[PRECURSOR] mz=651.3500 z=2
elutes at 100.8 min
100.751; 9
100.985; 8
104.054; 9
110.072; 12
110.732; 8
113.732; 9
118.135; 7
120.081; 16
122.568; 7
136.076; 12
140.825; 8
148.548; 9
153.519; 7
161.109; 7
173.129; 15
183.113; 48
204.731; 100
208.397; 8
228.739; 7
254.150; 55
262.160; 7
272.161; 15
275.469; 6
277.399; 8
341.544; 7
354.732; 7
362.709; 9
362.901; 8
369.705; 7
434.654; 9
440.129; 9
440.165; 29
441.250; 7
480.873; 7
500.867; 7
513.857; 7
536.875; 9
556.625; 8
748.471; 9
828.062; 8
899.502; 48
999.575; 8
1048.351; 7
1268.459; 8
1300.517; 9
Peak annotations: {"441.250": "y(3)", "899.502": "y(7)", "272.161": "b(3)", "183.113": "b(2)-H2O", "254.150": "b(3)-H2O", "173.129": "a(2)", "104.054": "immonium M", "120.081": "immonium F"}
Peptide candidates:
1) ISAMPTFLFFK - 90%
Calculated monoisotopic mass: 1300.6890 Da; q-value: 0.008; Neutral mass: 1300.685 Da; Stretches of unproven order: I1-A3, P5-L8, F9-K11

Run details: Protease for the digest: trypsin. Source instrument: Q Exactive.